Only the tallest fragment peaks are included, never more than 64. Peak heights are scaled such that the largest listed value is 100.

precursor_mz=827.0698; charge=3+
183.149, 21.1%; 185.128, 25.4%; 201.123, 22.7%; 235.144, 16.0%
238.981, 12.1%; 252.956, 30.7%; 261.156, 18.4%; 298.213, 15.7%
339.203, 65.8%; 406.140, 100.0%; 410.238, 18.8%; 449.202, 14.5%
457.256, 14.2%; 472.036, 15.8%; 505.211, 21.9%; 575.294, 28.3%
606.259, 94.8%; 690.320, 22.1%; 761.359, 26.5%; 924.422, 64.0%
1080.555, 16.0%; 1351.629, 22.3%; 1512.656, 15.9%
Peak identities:
406.140 → b3
606.259 → b5
339.203 → int. PIQ
924.422 → y7
575.294 → y4
761.359 → y6
185.128 → int. AL
201.123 → int. VT
1351.629 → y11
690.320 → y5
505.211 → b4
410.238 → int. PIQA
261.156 → y2
449.202 → int. VYAD
Leading candidate: C[Pyro-carbamidomethyl]VYVTPIQALAEQVYADWQNK [40%]
Measured neutral mass: 2478.188 Da

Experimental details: Biological source: Nematostella vectensis. The sample was digested using trypsin. Tandem mass spectra were obtained on Q Exactive. Charge deconvolution was applied to those fragments whose charge was readable.